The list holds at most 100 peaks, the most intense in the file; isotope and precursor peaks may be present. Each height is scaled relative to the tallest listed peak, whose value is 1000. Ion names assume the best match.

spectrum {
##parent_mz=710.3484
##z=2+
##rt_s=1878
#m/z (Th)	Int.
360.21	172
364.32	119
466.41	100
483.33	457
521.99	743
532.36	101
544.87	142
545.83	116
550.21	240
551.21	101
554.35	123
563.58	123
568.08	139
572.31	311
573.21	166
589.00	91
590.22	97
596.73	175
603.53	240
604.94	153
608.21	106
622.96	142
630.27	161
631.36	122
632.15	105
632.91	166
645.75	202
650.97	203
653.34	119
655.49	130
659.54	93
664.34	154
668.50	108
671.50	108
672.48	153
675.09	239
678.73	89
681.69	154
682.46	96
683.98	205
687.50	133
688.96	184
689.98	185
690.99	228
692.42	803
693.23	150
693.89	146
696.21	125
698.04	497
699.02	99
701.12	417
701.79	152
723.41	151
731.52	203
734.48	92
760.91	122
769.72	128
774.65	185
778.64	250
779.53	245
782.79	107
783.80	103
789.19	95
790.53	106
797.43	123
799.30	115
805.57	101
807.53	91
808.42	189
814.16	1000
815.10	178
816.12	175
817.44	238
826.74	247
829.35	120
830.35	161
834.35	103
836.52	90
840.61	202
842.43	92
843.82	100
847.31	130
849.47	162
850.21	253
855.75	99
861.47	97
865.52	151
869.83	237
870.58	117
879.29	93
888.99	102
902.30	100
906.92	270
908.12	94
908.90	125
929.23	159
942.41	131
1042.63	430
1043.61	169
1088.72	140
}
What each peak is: 532.36 y4, 603.53 y5 +A, 731.52 y6 +Q, 1042.63 y9 +PDV, 521.99 y9++, 590.22 b5, 817.44 b7 +VQ, 360.21 b3-H2O, 572.31 b5-H2O or y10++, 701.12 precursor-H2O++, 1043.61 y9 M+1
Suggested sequence: EFTPDVQAAWQK
Reliability: 0.99
Modifications: none
Error: -0.6 ppm
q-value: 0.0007
Source protein: Globin B1 (LOC100068926, F6RF57)
Location: 122-133
Species: Equus caballus
Measured neutral mass: 1418.682 Da

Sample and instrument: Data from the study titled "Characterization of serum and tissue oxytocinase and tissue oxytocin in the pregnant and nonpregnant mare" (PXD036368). organism=Equus caballus. Digestion of the proteins employed trypsin. Data acquired on Orbitrap Fusion. Low-resolution MS/MS; allow 0.5 m/z on fragment masses.